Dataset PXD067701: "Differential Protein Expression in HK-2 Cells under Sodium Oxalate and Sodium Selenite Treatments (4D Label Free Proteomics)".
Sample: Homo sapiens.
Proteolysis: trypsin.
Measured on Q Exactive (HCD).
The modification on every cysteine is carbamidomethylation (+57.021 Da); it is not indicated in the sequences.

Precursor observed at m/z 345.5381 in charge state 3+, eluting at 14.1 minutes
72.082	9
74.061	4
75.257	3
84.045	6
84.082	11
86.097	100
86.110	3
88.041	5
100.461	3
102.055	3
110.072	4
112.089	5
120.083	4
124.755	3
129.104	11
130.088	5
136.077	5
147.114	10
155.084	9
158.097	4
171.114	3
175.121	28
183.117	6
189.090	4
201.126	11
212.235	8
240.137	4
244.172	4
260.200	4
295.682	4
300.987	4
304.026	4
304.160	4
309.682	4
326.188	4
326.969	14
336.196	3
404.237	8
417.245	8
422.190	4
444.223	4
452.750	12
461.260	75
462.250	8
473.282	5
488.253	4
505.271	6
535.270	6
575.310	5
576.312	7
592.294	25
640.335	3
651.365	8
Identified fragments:
  175.121 y1
  304.160 y2
  417.245 y3
  651.365 y5
  326.188 y5(2+)
  404.237 y6(2+)
  461.260 y7(2+)
  309.682 b5(2+)
  158.097 y1-NH3
  452.750 y7-NH3(2+)
  505.271 int NRPH
  84.045 imm E-H2O
  86.097 imm L/I
  102.055 imm E
  110.072 imm H
  112.089 imm R-NH3
Proposed peptides: {"INRPHLER": "99%"}
Mods: none
Molecular formula: C44H75N17O12
Calculated monoisotopic mass: 1033.5781 Da
Precursor mass error: +13.9 ppm
Explained intensity: 55%
Bond coverage: 6 of 7
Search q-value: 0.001
Protein: 4-trimethylaminobutyraldehyde dehydrogenase (ALDH9A1, P49189)
Position in protein: 331-338
Measured neutral mass: 1033.592 Da